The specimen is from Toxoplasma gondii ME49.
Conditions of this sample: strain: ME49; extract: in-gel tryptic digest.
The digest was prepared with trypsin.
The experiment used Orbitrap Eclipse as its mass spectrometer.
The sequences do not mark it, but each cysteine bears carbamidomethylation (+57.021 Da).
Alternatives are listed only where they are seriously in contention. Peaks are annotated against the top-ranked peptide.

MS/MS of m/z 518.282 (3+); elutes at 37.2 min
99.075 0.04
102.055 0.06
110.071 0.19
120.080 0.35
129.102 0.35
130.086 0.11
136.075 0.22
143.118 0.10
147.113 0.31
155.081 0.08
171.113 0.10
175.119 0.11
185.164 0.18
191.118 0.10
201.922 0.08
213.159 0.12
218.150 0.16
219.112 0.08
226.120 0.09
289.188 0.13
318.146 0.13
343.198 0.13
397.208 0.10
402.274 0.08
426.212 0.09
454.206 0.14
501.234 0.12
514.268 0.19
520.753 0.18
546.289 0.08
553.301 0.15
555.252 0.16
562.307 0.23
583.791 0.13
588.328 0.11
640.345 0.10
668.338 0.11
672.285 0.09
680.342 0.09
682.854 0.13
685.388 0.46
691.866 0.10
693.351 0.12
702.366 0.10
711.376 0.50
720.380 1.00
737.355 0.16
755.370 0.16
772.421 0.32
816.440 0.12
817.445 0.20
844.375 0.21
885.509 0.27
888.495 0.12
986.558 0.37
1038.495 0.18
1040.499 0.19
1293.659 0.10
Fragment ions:
| m/z | ion |
|---|---|
| 147.113 | y1 |
| 218.150 | y2 |
| 289.188 | y3 |
| 402.274 | y4 |
| 588.328 | y6 |
| 685.388 | y7 |
| 343.198 | y7^2+ |
| 772.421 | y8 |
| 885.509 | y9 |
| 986.558 | y10 |
| 562.307 | y11^2+ |
| 691.866 | y14^2+ |
| 720.380 | y15^2+ |
| 171.113 | b2 |
| 668.338 | b7 |
| 129.102 | y1-H2O |
| 130.086 | y1-NH3 |
| 553.301 | y11-H2O^2+ |
| 682.854 | y14-H2O^2+ |
| 711.376 | y15-H2O^2+ |
| 143.118 | a2 |
| 640.345 | a7 |
| 155.081 | int(PG) |
| 397.208 | int(PGEL) |
| 102.055 | immonium E |
| 110.071 | immonium H |
Rank 1: IGGTTHTLSPGELAAK (99%)
Molecular formula: C67H113N19O23
Theoretical neutral mass: 1551.8257 Da
Explained intensity: 57%
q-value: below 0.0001
Organism: Toxoplasma gondii